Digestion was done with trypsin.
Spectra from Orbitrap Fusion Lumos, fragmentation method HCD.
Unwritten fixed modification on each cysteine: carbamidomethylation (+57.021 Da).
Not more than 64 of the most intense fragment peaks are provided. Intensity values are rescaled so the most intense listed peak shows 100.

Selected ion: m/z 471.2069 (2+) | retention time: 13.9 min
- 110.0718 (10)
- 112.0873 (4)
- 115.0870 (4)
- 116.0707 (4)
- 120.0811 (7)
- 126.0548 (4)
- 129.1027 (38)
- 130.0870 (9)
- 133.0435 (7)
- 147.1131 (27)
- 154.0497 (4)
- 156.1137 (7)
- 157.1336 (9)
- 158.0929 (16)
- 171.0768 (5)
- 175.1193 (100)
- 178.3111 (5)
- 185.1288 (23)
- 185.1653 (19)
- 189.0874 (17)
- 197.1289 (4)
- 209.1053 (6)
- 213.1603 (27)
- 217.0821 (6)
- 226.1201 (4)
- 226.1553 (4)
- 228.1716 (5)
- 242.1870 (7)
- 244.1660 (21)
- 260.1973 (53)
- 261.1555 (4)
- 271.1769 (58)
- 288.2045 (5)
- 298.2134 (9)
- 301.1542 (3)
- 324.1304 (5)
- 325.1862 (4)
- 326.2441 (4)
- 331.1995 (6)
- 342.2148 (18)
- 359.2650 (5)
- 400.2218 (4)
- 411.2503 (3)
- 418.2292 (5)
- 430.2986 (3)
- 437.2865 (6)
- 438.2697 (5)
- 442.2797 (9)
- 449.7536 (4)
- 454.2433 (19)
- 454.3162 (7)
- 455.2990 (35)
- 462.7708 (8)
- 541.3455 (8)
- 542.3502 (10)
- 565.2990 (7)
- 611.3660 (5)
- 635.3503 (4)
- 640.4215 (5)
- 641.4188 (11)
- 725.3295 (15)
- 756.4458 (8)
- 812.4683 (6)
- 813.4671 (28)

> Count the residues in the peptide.
The peptide is 8 residues long.

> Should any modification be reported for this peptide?
Modifications to report: none.

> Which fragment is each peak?
| m/z | ion |
|---|---|
| 147.11 | y1 +K |
| 244.17 | y2 +P |
| 331.20 | y3 +S |
| 418.23 | y4 +S |
| 565.30 | y5 +F |
| 725.33 | y6 +C |
| 217.08 | b2 +SE |
| 129.10 | y1-18 |
| 130.09 | y1-17 |
| 226.16 | y2-18 |
| 400.22 | y4-18 |
| 189.09 | a2 |
| 120.08 | F immonium |
| 133.04 | C(cam) immonium |

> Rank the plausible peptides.
#1 SECFSSPK, probability 99%

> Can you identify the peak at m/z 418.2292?
At m/z 418.2292 the ion is y4, which denotes the last 4 residues (SSPK), charge 1+.

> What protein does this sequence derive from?
ORC ubiquitin ligase 1 (OBI1, Q5W0B1), residues 456 to 463.

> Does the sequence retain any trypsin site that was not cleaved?
Zero missed sites.